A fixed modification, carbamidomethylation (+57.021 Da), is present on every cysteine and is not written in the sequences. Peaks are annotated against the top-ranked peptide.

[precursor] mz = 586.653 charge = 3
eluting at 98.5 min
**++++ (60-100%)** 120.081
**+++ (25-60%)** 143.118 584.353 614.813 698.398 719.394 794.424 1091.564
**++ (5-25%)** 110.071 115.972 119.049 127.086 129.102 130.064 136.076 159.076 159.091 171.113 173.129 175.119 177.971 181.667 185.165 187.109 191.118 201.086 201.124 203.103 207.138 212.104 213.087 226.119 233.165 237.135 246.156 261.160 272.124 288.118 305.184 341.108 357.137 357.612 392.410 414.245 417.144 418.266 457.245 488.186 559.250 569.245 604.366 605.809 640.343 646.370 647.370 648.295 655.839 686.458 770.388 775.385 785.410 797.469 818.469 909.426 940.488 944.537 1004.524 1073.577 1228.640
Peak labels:
305.184,y3 +GTK
418.266,y4 +L
604.366,y6 +SV
719.394,y7 +D
818.469,y8 +V
1004.524,y10 +DA
1091.564,y11 +S
614.813,y12++ +H
794.424,y15++ +FLV
171.113,b2 +GL
940.488,b9
129.102,y1-H2O
201.124,y4-NH3++
605.809,y12-H2O++
655.839,y13-NH3++
785.410,y15-H2O++
143.118,a2
159.076,GT internal
187.109,SV internal
233.165,LF-CO internal
237.135,VH internal
261.160,LF internal
110.071,Imm-H
120.081,Imm-F
Ranked matches:
1. GLFLVHSDAVDSVLGTK: 0.99
Calculated monoisotopic mass: 1756.9359 Da
Share of listed intensity explained: 51%
Cleavages seen: 9 of 16
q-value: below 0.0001
Source protein: DNA polymerase III subunit alpha (dnaE1, P9WNT7)
Location: 923-939
Organism: Mycobacterium tuberculosis
Observed mass: 1756.937 Da
Looks chimeric with: DTAEAVVEFVNPIQAR [z=3] - y1 175.119, y2 246.156, b3 288.118, y5 584.353, y6 698.398, y7 797.469, y8 944.537, y9 1073.577

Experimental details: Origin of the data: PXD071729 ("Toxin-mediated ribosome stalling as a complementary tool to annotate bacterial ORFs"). Origin (species): Mycobacterium tuberculosis H37Rv. The digestion used trypsin. The measurements were made on Orbitrap Eclipse.